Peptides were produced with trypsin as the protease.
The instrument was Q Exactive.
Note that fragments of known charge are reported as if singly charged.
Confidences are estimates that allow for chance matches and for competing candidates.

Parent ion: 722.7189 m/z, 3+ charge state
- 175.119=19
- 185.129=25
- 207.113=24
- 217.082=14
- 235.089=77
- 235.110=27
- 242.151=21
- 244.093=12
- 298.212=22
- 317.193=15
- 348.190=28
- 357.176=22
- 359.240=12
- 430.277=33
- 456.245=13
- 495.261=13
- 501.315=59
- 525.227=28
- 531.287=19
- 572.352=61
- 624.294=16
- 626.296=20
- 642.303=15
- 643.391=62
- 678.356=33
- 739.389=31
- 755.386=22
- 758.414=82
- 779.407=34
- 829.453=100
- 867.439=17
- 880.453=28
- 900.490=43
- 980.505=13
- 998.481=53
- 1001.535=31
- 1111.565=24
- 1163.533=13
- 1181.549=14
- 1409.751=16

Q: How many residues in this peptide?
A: Residues: 21.

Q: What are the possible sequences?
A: YALFMIQIGQTAADAAAAALR
Chance of being right: 99%

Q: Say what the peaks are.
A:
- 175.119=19 y1
- 185.129=25 AL internal
- 207.113=24 a2
- 217.082=14 ?
- 235.089=77 ?
- 235.110=27 b2
- 242.151=21 IQ internal
- 244.093=12 ?
- 298.212=22 ?
- 317.193=15 ?
- 348.190=28 b3
- 357.176=22 ?
- 359.240=12 y3
- 430.277=33 y4
- 456.245=13 ?
- 495.261=13 b4
- 501.315=59 y5
- 525.227=28 ?
- 531.287=19 ?
- 572.352=61 y6
- 624.294=16 ?
- 626.296=20 b5
- 642.303=15 ?
- 643.391=62 y7
- 678.356=33 ?
- 739.389=31 b6
- 755.386=22 ?
- 758.414=82 y8
- 779.407=34 ?
- 829.453=100 y9
- 867.439=17 b7
- 880.453=28 ?
- 900.490=43 y10
- 980.505=13 ?
- 998.481=53 ?
- 1001.535=31 y11
- 1111.565=24 ?
- 1163.533=13 ?
- 1181.549=14 ?
- 1409.751=16 y15-H2O

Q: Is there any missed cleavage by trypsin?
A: Missed sites: 0.

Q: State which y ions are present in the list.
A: y1, y3, y4, y5, y6, y7, y8, y9, y10 and y11.